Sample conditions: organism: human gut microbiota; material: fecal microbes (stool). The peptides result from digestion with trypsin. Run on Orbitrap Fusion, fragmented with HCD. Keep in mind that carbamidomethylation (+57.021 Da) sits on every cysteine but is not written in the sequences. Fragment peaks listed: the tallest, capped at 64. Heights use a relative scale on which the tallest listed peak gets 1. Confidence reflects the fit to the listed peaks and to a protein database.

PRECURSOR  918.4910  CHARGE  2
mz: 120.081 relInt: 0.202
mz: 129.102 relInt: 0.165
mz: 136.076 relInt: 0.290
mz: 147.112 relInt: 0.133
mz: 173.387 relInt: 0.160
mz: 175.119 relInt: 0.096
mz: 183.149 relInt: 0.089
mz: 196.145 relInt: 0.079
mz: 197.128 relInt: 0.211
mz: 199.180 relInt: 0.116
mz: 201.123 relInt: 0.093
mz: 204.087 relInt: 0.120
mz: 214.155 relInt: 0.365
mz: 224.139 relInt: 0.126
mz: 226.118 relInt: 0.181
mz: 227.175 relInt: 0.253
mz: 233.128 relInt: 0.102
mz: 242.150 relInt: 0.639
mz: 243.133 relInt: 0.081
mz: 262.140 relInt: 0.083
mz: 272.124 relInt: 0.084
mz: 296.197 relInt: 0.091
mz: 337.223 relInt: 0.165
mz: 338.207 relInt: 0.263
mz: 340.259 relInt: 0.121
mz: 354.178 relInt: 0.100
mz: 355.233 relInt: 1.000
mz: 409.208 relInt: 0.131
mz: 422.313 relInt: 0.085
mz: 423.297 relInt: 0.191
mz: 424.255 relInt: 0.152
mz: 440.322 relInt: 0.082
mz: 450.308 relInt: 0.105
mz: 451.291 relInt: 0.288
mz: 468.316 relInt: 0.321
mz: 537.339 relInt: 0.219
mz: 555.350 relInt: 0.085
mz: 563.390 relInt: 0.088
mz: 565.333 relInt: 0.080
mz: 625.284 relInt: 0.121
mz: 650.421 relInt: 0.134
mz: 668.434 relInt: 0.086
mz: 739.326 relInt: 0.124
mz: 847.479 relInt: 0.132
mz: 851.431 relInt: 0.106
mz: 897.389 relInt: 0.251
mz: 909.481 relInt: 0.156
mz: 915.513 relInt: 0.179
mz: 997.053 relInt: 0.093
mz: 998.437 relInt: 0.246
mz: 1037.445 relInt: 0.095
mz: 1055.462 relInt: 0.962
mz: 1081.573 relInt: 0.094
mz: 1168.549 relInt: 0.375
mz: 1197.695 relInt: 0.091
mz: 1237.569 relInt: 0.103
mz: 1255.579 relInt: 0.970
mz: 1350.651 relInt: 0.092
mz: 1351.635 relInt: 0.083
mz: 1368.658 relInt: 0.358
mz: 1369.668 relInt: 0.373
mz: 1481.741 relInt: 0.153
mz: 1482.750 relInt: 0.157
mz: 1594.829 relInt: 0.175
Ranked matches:
1. QLLLLSLGTGTNSEFDK, probability 99%
Modified residues: none | Calculated monoisotopic mass: 1834.9676 Da | Bonds covered: 13 of 16 | Residues the ladder does not order: Q1-L2, G10-T11, S13-E14
Labelled peaks: immonium F 120.081; y1-H2O 129.102; y1 147.112; LL-CO internal 199.180; LS internal 201.123; a2 214.155; b2-H2O 224.139; LL internal 227.175; b2 242.150; y2 262.140; b3-H2O 337.223; b3-NH3 338.207; LLL internal 340.259; b3 355.233; y3 409.208; a4 440.322; b4-H2O 450.308; b4-NH3 451.291; b4 468.316; b5-H2O 563.390; y5 625.284; b6-H2O 650.421; b6 668.434; y6 739.326; y8 897.389; parent-H2O 2+ 909.481; y9 998.437; y10-H2O 1037.445; y10 1055.462; y11 1168.549; y12-H2O 1237.569; y12 1255.579; y13-H2O 1350.651; y13-NH3 1351.635; y13 1368.658; y13 13C 1369.668; y14 1481.741; y14 13C 1482.750; y15 1594.829